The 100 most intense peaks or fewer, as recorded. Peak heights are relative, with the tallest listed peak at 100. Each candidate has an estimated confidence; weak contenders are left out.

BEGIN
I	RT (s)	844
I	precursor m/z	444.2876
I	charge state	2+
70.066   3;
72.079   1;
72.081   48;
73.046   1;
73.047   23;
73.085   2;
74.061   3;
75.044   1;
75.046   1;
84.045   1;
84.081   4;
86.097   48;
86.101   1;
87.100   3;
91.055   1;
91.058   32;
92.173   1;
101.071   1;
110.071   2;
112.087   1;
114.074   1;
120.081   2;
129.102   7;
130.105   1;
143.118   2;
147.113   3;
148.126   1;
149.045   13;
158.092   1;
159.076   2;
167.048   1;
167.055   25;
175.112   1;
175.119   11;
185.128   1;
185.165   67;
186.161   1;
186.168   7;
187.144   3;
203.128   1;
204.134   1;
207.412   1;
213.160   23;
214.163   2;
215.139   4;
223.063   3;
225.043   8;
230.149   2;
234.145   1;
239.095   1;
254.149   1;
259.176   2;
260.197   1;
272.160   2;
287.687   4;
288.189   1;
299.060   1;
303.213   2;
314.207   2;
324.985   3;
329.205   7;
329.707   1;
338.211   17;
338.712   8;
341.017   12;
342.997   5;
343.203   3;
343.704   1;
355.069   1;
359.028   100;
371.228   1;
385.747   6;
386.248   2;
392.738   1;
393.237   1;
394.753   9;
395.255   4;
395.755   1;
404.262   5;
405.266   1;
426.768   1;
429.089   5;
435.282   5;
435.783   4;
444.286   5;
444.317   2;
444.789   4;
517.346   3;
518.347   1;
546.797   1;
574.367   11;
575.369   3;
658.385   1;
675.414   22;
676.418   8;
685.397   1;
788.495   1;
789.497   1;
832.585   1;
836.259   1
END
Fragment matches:
- 72.081: imm V
- 73.085: imm V isotope
- 74.061: imm T
- 84.081: imm K-NH3
- 86.097: imm L/I
- 87.100: imm L/I isotope
- 112.087: imm R-NH3
- 158.092: y1-NH3
- 159.076: internal TG
- 175.119: y1
- 185.165: a2
- 186.168: a2 isotope
- 187.144: internal LT-CO
- 213.160: b2
- 214.163: b2 isotope
- 215.139: internal LT
- 230.149: internal TK
- 254.149: internal LTG-H2O
- 259.176: y4++
- 272.160: internal LTG
- 287.687: y5++
- 288.189: y5++ isotope
- 303.213: y2
- 314.207: b3
- 329.205: y6-H2O++
- 329.707: y6-H2O++ isotope
- 338.211: y6++
- 338.712: y6++ isotope
- 371.228: b4
- 385.747: y7-H2O++
- 386.248: y3-H2O
- 394.753: y7++
- 395.255: y7++ isotope
- 395.755: y7++ 2nd isotope
- 404.262: y3
- 405.266: y3 isotope
- 435.282: precursor-H2O++
- 435.783: precursor-H2O++ isotope
- 444.286: precursor++
- 444.789: precursor++ isotope
- 517.346: y4
- 518.347: y4 isotope
- 574.367: y5
- 575.369: y5 isotope
- 658.385: y6-NH3
- 675.414: y6
- 676.418: y6 isotope
- 788.495: y7
- 789.497: y7 isotope
Candidate peptides:
1. VLTGLTKR [almost certain]
PTMs: none
Formula: C39H74N12O11
Calculated mass: 886.5600 Da
Precursor error: +0.7 ppm
Share of listed intensity explained: 58%
Bonds covered: 7 of 7
Source protein: Malonyl CoA-acyl carrier protein transacylase (fabD, B6EIZ9)
Neutral mass: 886.561 Da
Order not fixed by the main ion series: none

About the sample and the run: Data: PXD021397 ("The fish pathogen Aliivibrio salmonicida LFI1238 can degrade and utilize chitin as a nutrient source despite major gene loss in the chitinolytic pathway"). Organism(s): Aliivibrio salmonicida LFI1238. Sample details: strain: LFI1238; medium: minimal medium with 1% beta-chitin as sole carbon source; time: mid-exponential phase. Protease used: trypsin. Which instrument and fragmentation? Q Exactive and HCD.